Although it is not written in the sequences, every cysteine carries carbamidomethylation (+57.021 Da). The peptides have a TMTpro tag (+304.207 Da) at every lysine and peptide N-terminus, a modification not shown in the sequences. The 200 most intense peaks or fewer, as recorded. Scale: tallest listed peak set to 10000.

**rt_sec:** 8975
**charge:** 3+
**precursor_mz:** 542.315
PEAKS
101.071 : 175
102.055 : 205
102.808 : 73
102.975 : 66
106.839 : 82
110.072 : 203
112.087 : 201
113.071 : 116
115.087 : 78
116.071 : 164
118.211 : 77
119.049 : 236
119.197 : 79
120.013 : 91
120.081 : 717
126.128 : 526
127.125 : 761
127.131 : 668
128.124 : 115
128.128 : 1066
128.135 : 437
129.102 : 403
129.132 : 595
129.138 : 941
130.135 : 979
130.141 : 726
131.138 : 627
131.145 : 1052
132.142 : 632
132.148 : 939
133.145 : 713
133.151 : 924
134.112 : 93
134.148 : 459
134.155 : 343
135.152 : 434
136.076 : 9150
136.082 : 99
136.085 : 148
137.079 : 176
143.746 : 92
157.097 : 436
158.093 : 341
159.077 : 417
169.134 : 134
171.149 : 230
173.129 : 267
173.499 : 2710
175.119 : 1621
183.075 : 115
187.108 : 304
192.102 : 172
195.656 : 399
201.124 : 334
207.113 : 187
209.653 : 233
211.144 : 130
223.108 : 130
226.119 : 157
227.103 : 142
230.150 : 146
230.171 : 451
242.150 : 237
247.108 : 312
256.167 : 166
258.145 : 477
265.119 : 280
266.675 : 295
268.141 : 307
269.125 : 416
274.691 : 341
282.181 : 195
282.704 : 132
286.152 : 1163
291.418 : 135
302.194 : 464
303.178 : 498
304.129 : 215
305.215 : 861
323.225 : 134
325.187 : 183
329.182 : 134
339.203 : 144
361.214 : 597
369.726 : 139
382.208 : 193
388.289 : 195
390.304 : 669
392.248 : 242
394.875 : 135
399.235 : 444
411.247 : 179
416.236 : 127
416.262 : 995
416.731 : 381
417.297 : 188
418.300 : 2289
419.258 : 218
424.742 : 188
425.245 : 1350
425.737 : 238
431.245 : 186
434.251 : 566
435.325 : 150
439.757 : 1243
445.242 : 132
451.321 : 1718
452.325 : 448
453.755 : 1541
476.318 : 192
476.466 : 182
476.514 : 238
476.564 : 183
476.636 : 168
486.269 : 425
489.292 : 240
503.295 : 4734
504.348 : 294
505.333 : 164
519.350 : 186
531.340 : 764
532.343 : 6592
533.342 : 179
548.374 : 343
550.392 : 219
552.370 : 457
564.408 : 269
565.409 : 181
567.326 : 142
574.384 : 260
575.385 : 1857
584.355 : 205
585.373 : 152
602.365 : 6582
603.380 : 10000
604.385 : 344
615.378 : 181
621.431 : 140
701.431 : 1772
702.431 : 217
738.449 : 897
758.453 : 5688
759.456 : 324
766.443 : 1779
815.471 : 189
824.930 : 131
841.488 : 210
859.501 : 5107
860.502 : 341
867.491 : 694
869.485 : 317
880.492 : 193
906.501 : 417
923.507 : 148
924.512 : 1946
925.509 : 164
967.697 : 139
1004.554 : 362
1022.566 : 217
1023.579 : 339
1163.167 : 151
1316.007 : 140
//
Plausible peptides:
* LNAYTGVVSLQR (0.99)
Modifications: only the fixed ones
Formula: C66[13C]7H122N18[15N]2O21
Calculated monoisotopic mass: 1623.9269 Da
Matched intensity: 76%
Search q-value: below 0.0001
Species: Mus musculus
Residues whose order the peaks leave open: none
Peaks accounted for: imm Q 101.071 | imm R-NH3 112.087 | tag reporter 126.128 | tag reporter 127.125 | tag reporter 127.131 | tag reporter 128.124 | tag reporter 128.128 | tag reporter 128.135 | internal GV-CO 129.102 | tag reporter 129.132 | tag reporter 129.138 | tag reporter 130.135 | tag reporter 130.141 | tag reporter 131.138 | tag reporter 131.145 | tag reporter 132.142 | tag reporter 132.148 | tag reporter 133.145 | tag reporter 133.151 | tag reporter 134.148 | tag reporter 134.155 | tag reporter 135.152 | imm Y 136.076 | imm Y M+1 137.079 | internal GV 157.097 | y1-NH3 158.093 | internal TG 159.077 | internal SL-CO 173.129 | y1 175.119 | internal VS 187.108 | internal SL 201.124 | internal LQ 242.150 | internal YT-H2O 247.108 | internal GVV 256.167 | internal TGV 258.145 | internal YT 265.119 | y2-NH3 286.152 | y2 303.178 | tag ion 305.215 | internal SLQ 329.182 | a1 390.304 | y3-NH3 399.235 | y3 416.262 | b1 418.300 | y4-NH3 486.269 | y4 503.295 | a2 504.348 | b2 532.343 | b2 M+1 533.342 | a3 575.385 | y5-H2O 584.355 | b3-H2O 585.373 | y5 602.365 | b3 603.380 | b3 M+1 604.385 | y6 701.431 | y6 M+1 702.431 | a4 738.449 | y7 758.453 | y7 M+1 759.456 | b4 766.443 | y8-H2O 841.488 | y8 859.501 | y8 M+1 860.502 | b5 867.491 | b6-H2O 906.501 | b6 924.512 | b6 M+1 925.509 | y9-H2O 1004.554 | y9 1022.566 | b7 1023.579

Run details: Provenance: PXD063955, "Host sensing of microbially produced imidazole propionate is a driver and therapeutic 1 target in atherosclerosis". The sample was prepared from Mus musculus. Proteins were digested with trypsin. Fragmentation: HCD; instrument: Orbitrap Fusion.